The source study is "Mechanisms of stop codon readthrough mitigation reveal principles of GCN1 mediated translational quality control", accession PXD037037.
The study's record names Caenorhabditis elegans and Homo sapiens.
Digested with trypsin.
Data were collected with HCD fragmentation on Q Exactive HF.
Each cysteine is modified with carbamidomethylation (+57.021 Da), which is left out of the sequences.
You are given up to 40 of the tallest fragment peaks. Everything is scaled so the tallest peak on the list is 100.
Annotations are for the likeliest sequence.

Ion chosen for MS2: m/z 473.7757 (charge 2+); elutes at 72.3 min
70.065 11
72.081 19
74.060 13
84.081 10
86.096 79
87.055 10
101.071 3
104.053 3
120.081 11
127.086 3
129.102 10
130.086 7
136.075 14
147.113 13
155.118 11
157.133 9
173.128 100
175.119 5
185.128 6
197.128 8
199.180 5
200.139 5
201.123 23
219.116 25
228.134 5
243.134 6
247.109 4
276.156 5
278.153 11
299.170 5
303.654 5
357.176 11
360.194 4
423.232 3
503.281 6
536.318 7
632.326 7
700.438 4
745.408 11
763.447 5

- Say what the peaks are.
  147.113 (y1); 278.153 (y2); 700.438 (y6); 247.109 (b2); 360.194 (b3); 129.102 (y1-H2O); 130.086 (y1-NH3); 219.116 (a2); 70.065 (immonium P); 72.081 (immonium V); 84.081 (immonium K-NH3); 86.096 (immonium L/I); 104.053 (immonium M)

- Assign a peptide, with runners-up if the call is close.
  M(+15.99)VLLPVMK (very high)

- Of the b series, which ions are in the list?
  b2 and b3.

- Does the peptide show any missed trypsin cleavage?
  None.

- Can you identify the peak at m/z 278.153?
  Assignment for m/z 278.153: y2, i.e. the last 2 residues (MK), charge 1+.